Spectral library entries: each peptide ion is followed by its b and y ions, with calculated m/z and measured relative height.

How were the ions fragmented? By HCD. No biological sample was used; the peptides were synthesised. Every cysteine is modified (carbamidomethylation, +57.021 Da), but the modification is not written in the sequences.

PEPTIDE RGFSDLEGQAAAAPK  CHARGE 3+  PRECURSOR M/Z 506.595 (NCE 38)
  990.464(2) <b9>
  862.405(5) <b8>
  842.437(2) <y9>
  805.384(12) <b7>
  713.394(11) <y8>
  676.341(23) <b6>
  656.373(2) <y7>
  563.257(100) <b5>
  531.254(1) <b10^2>
  528.314(13) <y6>
  457.277(11) <y5>
  448.230(4) <b4>
  386.240(7) <y4>
  361.198(3) <b3>
  315.203(11) <y3>
  244.166(44) <y2>
  147.113(8) <y1>

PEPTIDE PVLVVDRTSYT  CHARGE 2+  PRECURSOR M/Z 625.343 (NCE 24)
  1152.626(10) <y10>
  1130.620(6) <b10>
  1053.557(100) <y9>
  967.557(15) <b9>
  940.473(51) <y8>
  880.525(5) <b8>
  841.405(61) <y7>
  779.477(4) <b7>
  742.337(24) <y6>
  627.310(7) <y5>
  623.376(3) <b6>
  576.817(1) <y10^2>
  565.814(20) <b10^2>
  527.282(2) <y9^2>
  508.349(9) <b5>
  484.282(11) <b9^2>
  471.209(1) <y4>
  440.766(2) <b8^2>
  409.281(31) <b4>
  390.242(1) <b7^2>
  370.161(1) <y3>
  310.213(58) <b3>
  283.129(11) <y2>
  197.128(81) <b2>
  120.066(7) <y1>

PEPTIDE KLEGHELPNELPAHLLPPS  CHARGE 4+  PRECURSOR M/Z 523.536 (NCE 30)
  896.491(11) <b16^2>
  839.949(6) <b15^2>
  832.444(3) <y15^2>
  831.472(3) <y8>
  807.436(15) <b7>
  783.407(14) <b14^2>
  714.878(9) <b13^2>
  694.352(7) <b6>
  679.359(7) <b12^2>
  630.833(14) <b11^2>
  630.348(2) <b17^3>
  597.997(61) <b16^3>
  574.291(42) <b10^2>
  565.309(5) <b5>
  560.302(100) <b15^3>
  555.298(3) <y15^3>
  522.607(75) <b14^3>
  509.769(11) <b9^2>
  453.242(2) <b12^3>
  452.748(4) <b8^2>
  416.240(1) <y8^2>
  413.239(2) <y4>
  404.222(20) <b7^2>
  371.229(1) <b3>
  347.680(11) <b6^2>
  300.155(36) <y3>
  242.186(3) <b2>
  203.103(34) <y2>
  106.050(16) <y1>

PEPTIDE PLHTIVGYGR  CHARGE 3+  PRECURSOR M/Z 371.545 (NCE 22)
  765.425(1) <y7>
  718.425(1) <b7>
  664.378(2) <y6>
  661.403(1) <b6>
  562.335(17) <b5>
  551.294(66) <y5>
  508.288(3) <y9^2>
  452.225(100) <y4>
  451.746(1) <y8^2>
  449.251(23) <b4>
  395.204(13) <y3>
  359.716(1) <b7^2>
  348.203(6) <b3>
  332.692(1) <y6^2>
  331.205(5) <b6^2>
  281.671(15) <b5^2>
  276.150(11) <y5^2>
  232.140(8) <y2>
  226.616(3) <y4^2>
  225.129(5) <b4^2>
  198.106(2) <y3^2>
  175.119(2) <y1>
  174.605(1) <b3^2>

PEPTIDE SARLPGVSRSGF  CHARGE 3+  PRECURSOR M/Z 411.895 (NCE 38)
  919.500(1) <y9>
  806.416(8) <y8>
  709.363(34) <y7>
  681.404(2) <b7>
  652.341(16) <y6>
  582.336(71) <b6>
  573.823(10) <y11^2>
  553.273(100) <y5>
  538.304(8) <y10^2>
  534.799(2) <b11^2>
  525.314(1) <b5>
  506.288(2) <b10^2>
  466.241(8) <y4>
  462.772(3) <b9^2>
  428.262(38) <b4>
  403.711(3) <y8^2>
  315.178(78) <b3>
  310.140(7) <y3>
  291.672(2) <b6^2>
  263.161(2) <b5^2>
  223.108(5) <y2>
  214.634(1) <b4^2>
  166.086(17) <y1>
  159.076(4) <b2>
  158.092(4) <b3^2>

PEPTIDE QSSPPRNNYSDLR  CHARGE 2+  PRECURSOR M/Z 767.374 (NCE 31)
  1359.629(1) <b12>
  1246.545(11) <b11>
  881.422(1) <b8>
  881.411(1) <y7>
  767.379(100) <b7>
  767.368(100) <y6>
  703.345(1) <y12^2>
  659.829(1) <y11^2>
  653.337(1) <b6>
  653.325(1) <y5>
  616.313(1) <y10^2>
  303.130(1) <b3>
  288.203(18) <y2>
  216.098(1) <b2>
  175.119(1) <y1>

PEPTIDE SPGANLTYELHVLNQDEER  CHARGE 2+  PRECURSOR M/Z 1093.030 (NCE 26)
  1645.782(12) <y13>
  1544.734(13) <y12>
  1395.727(12) <b13>
  1381.671(21) <y11>
  1282.643(25) <b12>
  1252.628(24) <y10>
  1183.574(22) <b11>
  1139.544(53) <y9>
  1049.514(16) <y18^2>
  1046.515(21) <b10>
  1002.485(33) <y8>
  1000.987(100) <y17^2>
  972.477(13) <y16^2>
  936.958(14) <y15^2>
  933.431(12) <b9>
  903.417(51) <y7>
  879.936(10) <y14^2>
  823.394(3) <y13^2>
  804.389(9) <b8>
  790.333(29) <y6>
  676.290(10) <y5>
  641.325(15) <b7>
  548.231(10) <y4>
  540.278(13) <b6>
  433.204(25) <y3>
  427.194(4) <b5>
  313.151(4) <b4>
  304.162(10) <y2>
  175.119(12) <y1>

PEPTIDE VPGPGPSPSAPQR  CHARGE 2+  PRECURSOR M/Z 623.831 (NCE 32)
  1050.533(32) <y11>
  993.511(7) <y10>
  896.458(15) <y9>
  847.431(4) <b10>
  839.437(18) <y8>
  742.384(3) <y7>
  655.352(16) <y6>
  574.296(100) <y12^2>
  525.770(34) <y11^2>
  497.259(56) <y10^2>
  471.267(2) <y4>
  448.733(4) <y9^2>
  420.222(5) <y8^2>
  400.230(5) <y3>
  328.180(3) <y6^2>
  254.150(3) <b3>
  197.128(8) <b2>
  175.119(8) <y1>

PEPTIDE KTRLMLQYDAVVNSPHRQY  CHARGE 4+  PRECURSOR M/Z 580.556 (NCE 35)
  1000.496(21) <y8>
  901.427(32) <y7>
  871.518(8) <b7>
  787.385(14) <y6>
  743.460(13) <b6>
  724.849(7) <y12^2>
  700.353(43) <y5>
  660.361(11) <b11^2>
  643.318(11) <y11^2>
  630.376(4) <b5>
  610.826(14) <b10^2>
  603.300(13) <y4>
  585.804(6) <y10^2>
  575.308(16) <b9^2>
  550.286(8) <y9^2>
  500.752(13) <y8^2>
  466.241(12) <y3>
  451.217(6) <y7^2>
  436.263(7) <b7^2>
  394.196(5) <y6^2>
  372.233(10) <b6^2>
  350.680(11) <y5^2>
  315.691(4) <b5^2>
  182.081(100) <y1>
  104.051(3) <imm(M)>

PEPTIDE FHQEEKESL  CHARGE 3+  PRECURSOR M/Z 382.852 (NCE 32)
  671.278(20) <b5>
  542.236(14) <b4>
  476.271(8) <y4>
  413.193(34) <b3>
  285.135(100) <b2>
  219.134(8) <y2>
  132.102(34) <y1>
  110.071(55) <imm(H)>

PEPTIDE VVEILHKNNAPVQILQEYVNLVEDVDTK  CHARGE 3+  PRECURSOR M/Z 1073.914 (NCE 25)
  1777.922(8) <y15>
  1664.838(35) <y14>
  1555.896(12) <b14>
  1551.754(73) <y13>
  1486.790(19) <b26^2>
  1429.276(18) <b25^2>
  1423.695(67) <y12>
  1390.235(10) <y24^2>
  1379.742(23) <b24^2>
  1333.693(13) <y23^2>
  1322.229(9) <b23^2>
  1314.753(19) <b12>
  1294.652(69) <y11>
  1265.163(11) <y22^2>
  1257.708(20) <b22^2>
  1208.173(24) <b21^2>
  1151.631(34) <b20^2>
  1131.589(61) <y10>
  1118.632(37) <b10>
  1094.610(34) <b19^2>
  1087.073(10) <y19^2>
  1051.554(27) <y18^2>
  1047.595(7) <b9>
  1045.076(36) <b18^2>
  1032.521(81) <y9>
  963.544(68) <b17^2>
  953.494(8) <y16^2>
  918.478(20) <y8>
  899.023(64) <b16^2>
  834.993(86) <b15^2>
  832.923(6) <y14^2>
  819.509(7) <b7>
  805.394(43) <y7>
  778.451(100) <b14^2>
  721.909(41) <b13^2>
  706.325(42) <y6>
  691.414(15) <b6>
  657.880(20) <b12^2>
  577.283(26) <y5>
  559.819(13) <b10^2>
  462.256(15) <y4>
  441.271(16) <b4>
  363.187(26) <y3>
  328.187(19) <b3>
  248.160(25) <y2>
  199.144(14) <b2>
  147.113(8) <y1>

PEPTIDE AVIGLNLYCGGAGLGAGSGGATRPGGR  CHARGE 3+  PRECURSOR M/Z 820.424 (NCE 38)
  1145.079(16) <y25^2>
  1100.556(8) <y13>
  1088.537(42) <y24^2>
  1061.545(30) <b10>
  1060.027(11) <y23^2>
  1043.534(6) <y12>
  1003.485(51) <y22^2>
  972.497(5) <y11>
  946.463(43) <y21^2>
  889.921(100) <y20^2>
  808.390(96) <y19^2>
  728.374(53) <y18^2>
  699.863(15) <y17^2>
  681.429(6) <b7>
  671.353(14) <y16^2>
  635.834(23) <y15^2>
  607.323(10) <y14^2>
  568.345(5) <b6>
  550.781(14) <y13^2>
  522.271(4) <y12^2>
  458.241(6) <y10^2>
  386.215(53) <y4>
  341.218(52) <b4>
  284.197(20) <b3>
  175.119(31) <y1>
  171.113(75) <b2>